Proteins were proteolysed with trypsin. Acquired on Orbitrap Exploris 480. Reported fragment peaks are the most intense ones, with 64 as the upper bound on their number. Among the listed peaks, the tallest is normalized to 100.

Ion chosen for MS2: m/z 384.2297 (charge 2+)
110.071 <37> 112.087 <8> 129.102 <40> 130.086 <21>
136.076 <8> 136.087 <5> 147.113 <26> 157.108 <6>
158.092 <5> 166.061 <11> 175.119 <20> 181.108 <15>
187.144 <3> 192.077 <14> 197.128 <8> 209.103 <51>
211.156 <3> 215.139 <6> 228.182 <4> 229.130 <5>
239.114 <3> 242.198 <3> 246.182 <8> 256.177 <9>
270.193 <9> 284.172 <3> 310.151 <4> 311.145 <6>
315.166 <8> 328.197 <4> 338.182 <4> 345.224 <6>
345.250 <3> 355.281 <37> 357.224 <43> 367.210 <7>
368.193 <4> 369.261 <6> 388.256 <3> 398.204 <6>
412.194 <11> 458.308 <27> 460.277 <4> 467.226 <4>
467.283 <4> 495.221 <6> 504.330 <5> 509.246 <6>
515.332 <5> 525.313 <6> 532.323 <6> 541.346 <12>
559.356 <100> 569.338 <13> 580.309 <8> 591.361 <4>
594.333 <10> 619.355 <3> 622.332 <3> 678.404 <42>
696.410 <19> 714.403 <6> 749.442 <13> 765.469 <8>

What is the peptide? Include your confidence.
AHTIVAR [0.98]

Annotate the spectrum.
110.071 is Imm-H, 112.087 is Imm-R-NH3, 157.108 is y1-H2O, 158.092 is y1-NH3, 175.119 is y1, 181.108 is a2, 187.144 is TI-CO internal, 197.128 is TI-H2O internal, 209.103 is b2, 215.139 is TI internal, 229.130 is y2-NH3, 239.114 is HT internal, 310.151 is b3, 328.197 is y3-NH3, 345.224 is y3, 458.308 is y4, 541.346 is y5-H2O, 559.356 is y5, 678.404 is y6-H2O, 696.410 is y6

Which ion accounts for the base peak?
The signal at m/z 559.356 is annotated y5: the last 5 residues (TIVAR), charge 1+.

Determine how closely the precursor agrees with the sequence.
The computed m/z is 384.2298; the error is therefore -0.2 ppm.

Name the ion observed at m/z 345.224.
At m/z 345.224: y3, corresponding to the last 3 residues (VAR), charge 1+.

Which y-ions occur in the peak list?
y1, y3, y4, y5 and y6.